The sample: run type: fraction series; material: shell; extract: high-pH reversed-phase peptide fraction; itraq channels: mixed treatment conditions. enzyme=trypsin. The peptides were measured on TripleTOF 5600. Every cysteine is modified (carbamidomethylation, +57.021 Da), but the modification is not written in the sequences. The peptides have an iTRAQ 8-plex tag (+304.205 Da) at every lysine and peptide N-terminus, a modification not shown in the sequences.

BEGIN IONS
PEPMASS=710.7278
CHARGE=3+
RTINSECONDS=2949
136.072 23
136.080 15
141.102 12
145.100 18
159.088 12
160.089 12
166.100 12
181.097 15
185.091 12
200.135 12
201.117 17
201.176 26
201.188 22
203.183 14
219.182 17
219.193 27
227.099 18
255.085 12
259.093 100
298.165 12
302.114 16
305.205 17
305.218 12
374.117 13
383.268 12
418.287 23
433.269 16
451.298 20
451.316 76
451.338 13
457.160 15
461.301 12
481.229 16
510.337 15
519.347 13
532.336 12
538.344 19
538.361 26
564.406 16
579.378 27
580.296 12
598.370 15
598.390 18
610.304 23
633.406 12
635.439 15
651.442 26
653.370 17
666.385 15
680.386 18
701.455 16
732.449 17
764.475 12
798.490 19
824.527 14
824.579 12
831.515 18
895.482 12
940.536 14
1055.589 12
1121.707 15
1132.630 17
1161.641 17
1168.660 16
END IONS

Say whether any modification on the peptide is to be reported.
No.

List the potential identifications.
QVTVVWDAYEAIK
Match probability: 99%
Alternatives: none close

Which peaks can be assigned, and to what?
y1 at 451.316 | y2 at 564.406 | y3 at 635.439 | y4 at 764.475 | b1 at 433.269 | b2 at 532.336 | b4 at 732.449 | b5 at 831.515 | b7 at 1132.630 | Imm-Y at 136.072 | Imm-W at 159.088